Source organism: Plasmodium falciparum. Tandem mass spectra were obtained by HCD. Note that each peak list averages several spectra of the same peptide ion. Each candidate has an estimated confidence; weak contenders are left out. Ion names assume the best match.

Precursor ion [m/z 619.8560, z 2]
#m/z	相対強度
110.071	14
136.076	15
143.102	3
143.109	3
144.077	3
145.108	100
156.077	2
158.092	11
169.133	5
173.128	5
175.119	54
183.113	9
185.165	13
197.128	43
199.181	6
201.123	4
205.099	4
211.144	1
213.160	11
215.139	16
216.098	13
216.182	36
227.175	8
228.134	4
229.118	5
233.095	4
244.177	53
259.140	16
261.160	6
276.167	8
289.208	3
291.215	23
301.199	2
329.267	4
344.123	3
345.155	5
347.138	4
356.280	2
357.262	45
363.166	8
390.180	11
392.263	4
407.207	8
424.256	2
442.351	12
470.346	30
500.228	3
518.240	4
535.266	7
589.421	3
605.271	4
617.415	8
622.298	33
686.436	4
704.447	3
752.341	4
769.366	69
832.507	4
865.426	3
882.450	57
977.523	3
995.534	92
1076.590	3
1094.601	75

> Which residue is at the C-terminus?
Arginine, R.

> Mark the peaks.
175.119 = y1 +R, 276.167 = y2 +T, 407.207 = y3 +M, 535.266 = y4 +Q, 622.298 = y5 +S, 769.366 = y6 +F, 882.450 = y7 +I, 995.534 = y8 +L, 244.177 = b1 +[iTRAQ4plex]-V, 357.262 = b2 +L, 470.346 = b3 +I, 617.415 = b4 +F, 704.447 = b5 +S, 832.507 = b6 +Q, 158.092 = y1-NH3, 259.140 = y2-NH3, 390.180 = y3-NH3, 518.240 = y4-NH3, 605.271 = y5-NH3, 752.341 = y6-NH3, 865.426 = y7-NH3, 977.523 = y8-H2O, 686.436 = b5-H2O, 216.182 = a1, 329.267 = a2, 442.351 = a3, 589.421 = a4, 199.181 = int LI-CO, 205.099 = int MT-CO, 216.098 = int SQ, 227.175 = int LI, 233.095 = int MT, 261.160 = int IF, 345.155 = int FSQ-H2O, 347.138 = int SQM, 363.166 = int FSQ, 145.108 = cleaved tag

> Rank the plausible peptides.
[iTRAQ4plex]-VLIFSQMTR
ID confidence: 99%
Other candidates: none found

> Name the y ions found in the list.
y1, y2, y3, y4, y5, y6, y7 and y8.

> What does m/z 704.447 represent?
You are looking at b5 at m/z 704.447, which corresponds to the first 5 residues (VLIFS), charge 1+.

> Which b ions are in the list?
b1, b2, b3, b4, b5 and b6.